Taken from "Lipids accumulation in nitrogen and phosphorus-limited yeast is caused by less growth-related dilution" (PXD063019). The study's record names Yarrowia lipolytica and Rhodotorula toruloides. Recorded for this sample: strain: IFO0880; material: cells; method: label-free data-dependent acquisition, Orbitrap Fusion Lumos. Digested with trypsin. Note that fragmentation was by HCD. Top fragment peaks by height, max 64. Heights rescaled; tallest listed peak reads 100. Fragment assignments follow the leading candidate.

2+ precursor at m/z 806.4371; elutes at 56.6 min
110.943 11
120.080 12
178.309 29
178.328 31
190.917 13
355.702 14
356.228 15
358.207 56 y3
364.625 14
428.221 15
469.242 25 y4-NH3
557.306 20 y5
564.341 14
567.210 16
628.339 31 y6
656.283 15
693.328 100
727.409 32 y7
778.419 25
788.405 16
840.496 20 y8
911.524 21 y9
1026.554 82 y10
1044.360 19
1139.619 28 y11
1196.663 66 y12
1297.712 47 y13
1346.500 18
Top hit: VSQTGLDALVAAQPNK
Match confidence: 0.99
Not ruled out: none in contention
Mods: none; Elemental formula: C69H118N20O24; Mass error: -1.9 ppm; Matched intensity: 53%; Bonds covered: 10 of 15; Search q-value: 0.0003; Order not shown by the fragments: V1-Q3, A12-Q13, P14-K16